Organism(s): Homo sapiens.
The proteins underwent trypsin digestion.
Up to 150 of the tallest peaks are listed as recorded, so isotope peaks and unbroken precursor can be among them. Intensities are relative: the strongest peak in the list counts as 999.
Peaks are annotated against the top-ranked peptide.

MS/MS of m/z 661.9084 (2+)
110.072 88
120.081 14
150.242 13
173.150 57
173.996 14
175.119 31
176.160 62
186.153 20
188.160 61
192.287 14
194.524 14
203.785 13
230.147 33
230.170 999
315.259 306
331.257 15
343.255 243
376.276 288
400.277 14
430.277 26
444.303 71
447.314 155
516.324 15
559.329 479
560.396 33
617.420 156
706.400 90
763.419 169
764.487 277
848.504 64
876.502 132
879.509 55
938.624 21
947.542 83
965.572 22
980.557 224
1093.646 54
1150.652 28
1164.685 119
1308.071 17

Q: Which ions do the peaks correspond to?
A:
| m/z | ion |
|---|---|
| 376.276 | y1 |
| 447.314 | y2 |
| 560.396 | y3 |
| 617.420 | y4 |
| 764.487 | y5 |
| 879.509 | y6 |
| 980.557 | y7 |
| 343.255 | b1 |
| 444.303 | b2 |
| 559.329 | b3 |
| 706.400 | b4 |
| 763.419 | b5 |
| 876.502 | b6 |
| 947.542 | b7 |
| 315.259 | a1 |
| 848.504 | a6 |
| 120.081 | imm(F) |
| 230.170 | intact tag |

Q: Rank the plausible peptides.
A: [+229.1629]-ITDFGLAK[+229.1629] (prob. 99%)